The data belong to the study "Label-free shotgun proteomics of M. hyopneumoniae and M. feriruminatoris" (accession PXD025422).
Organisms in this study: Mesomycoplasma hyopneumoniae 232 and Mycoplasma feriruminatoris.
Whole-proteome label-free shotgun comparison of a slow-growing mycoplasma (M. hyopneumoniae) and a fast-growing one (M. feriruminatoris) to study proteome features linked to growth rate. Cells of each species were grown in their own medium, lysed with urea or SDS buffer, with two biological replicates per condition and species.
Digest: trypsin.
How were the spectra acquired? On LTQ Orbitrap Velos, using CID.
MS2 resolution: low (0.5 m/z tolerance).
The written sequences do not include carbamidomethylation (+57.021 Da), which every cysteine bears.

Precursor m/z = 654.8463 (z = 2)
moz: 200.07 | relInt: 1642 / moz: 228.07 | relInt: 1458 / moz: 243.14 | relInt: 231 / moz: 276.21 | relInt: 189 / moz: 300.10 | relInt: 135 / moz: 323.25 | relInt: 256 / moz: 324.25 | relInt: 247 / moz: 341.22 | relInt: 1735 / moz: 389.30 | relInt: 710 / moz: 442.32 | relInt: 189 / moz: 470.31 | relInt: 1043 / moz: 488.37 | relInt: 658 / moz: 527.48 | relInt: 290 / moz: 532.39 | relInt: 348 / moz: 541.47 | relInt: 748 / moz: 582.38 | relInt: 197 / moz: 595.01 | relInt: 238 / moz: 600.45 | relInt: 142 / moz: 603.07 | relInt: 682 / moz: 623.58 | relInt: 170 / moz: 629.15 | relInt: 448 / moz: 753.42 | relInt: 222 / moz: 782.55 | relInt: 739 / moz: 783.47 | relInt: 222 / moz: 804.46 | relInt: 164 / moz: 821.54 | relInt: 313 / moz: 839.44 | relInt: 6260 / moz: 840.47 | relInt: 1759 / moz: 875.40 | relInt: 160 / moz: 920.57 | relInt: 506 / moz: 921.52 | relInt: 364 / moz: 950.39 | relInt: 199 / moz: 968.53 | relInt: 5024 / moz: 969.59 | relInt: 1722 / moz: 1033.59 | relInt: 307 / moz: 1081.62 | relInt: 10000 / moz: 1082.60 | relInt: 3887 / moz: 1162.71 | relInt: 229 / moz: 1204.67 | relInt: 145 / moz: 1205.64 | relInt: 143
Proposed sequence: NILEGMYVIEK
Chance of being right: 99%
Close rivals: -
Mods: none | Molecular formula: C59H97N13O18S | Precursor mass error: -1.1 ppm | Intensity explained: 91% | Backbone bonds with an ion: 8 of 10 | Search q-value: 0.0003 | Neutral mass: 1307.678 Da
Explained peaks: 200.07 is a2, 228.07 is b2, 276.21 is y2, 323.25 is b3-H2O, 341.22 is b3, 389.30 is y3, 470.31 is b4, 488.37 is y4, 527.48 is b5, 532.39 is y9-H2O 2+, 541.47 is y9 2+, 782.55 is y6, 783.47 is y6 M+1, 804.46 is b7-NH3, 839.44 is y7, 840.47 is y7 M+1, 920.57 is b8, 921.52 is b8 M+1, 968.53 is y8, 969.59 is y8 M+1, 1033.59 is b9, 1081.62 is y9, 1082.60 is y9 M+1, 1162.71 is b10